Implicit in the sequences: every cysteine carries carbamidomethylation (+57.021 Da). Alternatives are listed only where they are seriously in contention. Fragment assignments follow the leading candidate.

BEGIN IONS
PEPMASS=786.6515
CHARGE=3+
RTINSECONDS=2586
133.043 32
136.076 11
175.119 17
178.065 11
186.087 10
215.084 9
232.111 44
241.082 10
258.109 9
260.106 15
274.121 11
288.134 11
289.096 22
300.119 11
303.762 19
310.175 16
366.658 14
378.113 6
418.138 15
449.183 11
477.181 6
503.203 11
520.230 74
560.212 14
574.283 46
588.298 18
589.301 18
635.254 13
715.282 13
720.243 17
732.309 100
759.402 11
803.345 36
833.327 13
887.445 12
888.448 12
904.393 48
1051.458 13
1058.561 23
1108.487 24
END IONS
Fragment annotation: 133.043 (a1) | 175.119 (y1) | 186.087 (GQ internal) | 232.111 (a2) | 258.109 (QE internal) | 260.106 (b2) | 274.121 (CI internal) | 289.096 (QC internal) | 366.658 (y6 2+) | 418.138 (CQE internal) | 503.203 (y4-NH3) | 520.230 (y4) | 560.212 (b5) | 635.254 (y5) | 715.282 (y6-NH3) | 720.243 (b6) | 732.309 (y6) | 803.345 (y7) | 833.327 (b7) | 904.393 (y8) | 1051.458 (y9) | 1108.487 (y10)
Suggested sequence: CVDGQCICQEGFTAPDCGQR
Certainty: 0.99
Close rivals: none close
Mods: only the fixed ones | Theoretical neutral mass: 2356.9293 Da | Precursor error: +1.4 ppm | Explained intensity: 68% | Backbone bonds with an ion: 12 of 19 | Species: Equus caballus | Measured neutral mass: 2356.933 Da | Order taken from the database: C1-V2, D3-Q5, C8-E10, C17-Q19

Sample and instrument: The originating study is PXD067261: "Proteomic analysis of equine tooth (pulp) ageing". The sample analysed here came from Equus caballus. Conditions of this sample: material: dental pulp of cheek tooth; extract: guanidine hydrochloride extract. The enzyme used for digestion was trypsin. Which instrument? Q Exactive HF.